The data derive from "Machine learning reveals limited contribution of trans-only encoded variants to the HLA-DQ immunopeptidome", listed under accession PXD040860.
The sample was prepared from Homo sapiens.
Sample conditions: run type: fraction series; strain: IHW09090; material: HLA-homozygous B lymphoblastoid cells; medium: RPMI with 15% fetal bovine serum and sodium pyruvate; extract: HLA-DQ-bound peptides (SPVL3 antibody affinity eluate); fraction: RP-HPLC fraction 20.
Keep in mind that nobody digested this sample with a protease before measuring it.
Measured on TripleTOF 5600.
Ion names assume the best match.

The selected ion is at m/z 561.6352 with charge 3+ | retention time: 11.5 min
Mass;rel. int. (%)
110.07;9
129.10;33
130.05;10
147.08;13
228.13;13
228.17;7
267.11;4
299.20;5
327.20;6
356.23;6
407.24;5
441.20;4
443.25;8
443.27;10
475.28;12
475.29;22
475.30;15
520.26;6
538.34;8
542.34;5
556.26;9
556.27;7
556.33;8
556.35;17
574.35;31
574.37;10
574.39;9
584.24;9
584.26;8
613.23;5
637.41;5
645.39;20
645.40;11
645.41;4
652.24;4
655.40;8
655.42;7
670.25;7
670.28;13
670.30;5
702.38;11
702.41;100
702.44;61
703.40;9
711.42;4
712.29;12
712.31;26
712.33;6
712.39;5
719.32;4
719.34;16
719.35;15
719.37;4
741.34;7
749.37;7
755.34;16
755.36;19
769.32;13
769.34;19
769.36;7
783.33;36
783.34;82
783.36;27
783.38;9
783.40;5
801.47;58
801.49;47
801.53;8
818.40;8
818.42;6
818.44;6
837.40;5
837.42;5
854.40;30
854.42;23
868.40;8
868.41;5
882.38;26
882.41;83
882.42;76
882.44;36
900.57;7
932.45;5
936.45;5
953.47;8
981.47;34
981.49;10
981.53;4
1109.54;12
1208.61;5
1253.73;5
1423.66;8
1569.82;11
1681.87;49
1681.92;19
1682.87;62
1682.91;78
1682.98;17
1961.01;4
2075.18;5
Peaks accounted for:
147.08,y1+
475.29,y4+
574.35,y5+
645.39,y6+
702.41,y7+
801.49,y8+
1569.82,y15+
584.24,b5+
712.31,b6+
783.34,b7+
882.41,b8+
981.47,b9+
1109.54,b11+
1208.61,b12+
556.35,y5-H2O+
818.42,b8-CH4SO+
854.42,a8+
228.13,int(VGA)
327.20,int(AVVG)
110.07,immonium H
Putative peptide: LGM(ox)EHQAVVGAVKSLQ, probability 99%
PTMs: oxidation on M3; Backbone bonds with an ion: 10 of 15; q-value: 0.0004; Observed mass: 1681.884 Da